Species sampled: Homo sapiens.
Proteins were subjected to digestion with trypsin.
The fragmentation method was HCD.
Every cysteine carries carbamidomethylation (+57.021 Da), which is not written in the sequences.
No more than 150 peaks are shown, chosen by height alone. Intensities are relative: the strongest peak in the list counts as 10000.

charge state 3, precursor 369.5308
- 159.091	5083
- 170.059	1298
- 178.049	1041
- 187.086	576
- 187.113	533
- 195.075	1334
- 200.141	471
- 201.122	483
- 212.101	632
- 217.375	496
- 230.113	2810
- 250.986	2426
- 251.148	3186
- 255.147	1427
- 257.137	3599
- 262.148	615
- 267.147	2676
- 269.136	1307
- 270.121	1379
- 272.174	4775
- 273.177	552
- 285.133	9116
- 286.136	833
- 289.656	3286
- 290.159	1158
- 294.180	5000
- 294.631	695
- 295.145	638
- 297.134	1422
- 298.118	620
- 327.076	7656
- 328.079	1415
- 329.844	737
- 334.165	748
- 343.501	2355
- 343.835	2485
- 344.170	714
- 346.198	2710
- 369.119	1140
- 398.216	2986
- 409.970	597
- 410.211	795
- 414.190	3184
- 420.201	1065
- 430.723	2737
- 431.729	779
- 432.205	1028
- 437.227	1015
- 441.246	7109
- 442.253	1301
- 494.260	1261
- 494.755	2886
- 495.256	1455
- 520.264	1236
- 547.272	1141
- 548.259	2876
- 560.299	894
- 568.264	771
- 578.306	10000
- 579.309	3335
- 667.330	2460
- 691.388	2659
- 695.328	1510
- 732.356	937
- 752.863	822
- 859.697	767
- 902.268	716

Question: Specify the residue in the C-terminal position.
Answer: Lysine (K).

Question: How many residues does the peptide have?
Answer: Its length is 8 residues.

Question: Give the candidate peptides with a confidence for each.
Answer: TQWIHFFK 0.99

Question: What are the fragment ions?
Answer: 159.091 [immonium W]; 212.101 [b2-H2O]; 230.113 [b2]; 289.656 [y4++]; 290.159 [y4++ isotope]; 294.180 [y2]; 346.198 [y5++]; 398.216 [internal-IHF]; 430.723 [y6-NH3++]; 437.227 [internal-WIH]; 441.246 [y3]; 442.253 [y3 isotope]; 494.755 [y7-NH3++]; 495.256 [y7-NH3++ isotope]; 560.299 [y4-H2O]; 578.306 [y4]; 579.309 [y4 isotope]; 691.388 [y5]

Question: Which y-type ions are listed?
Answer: y2, y3, y4 and y5.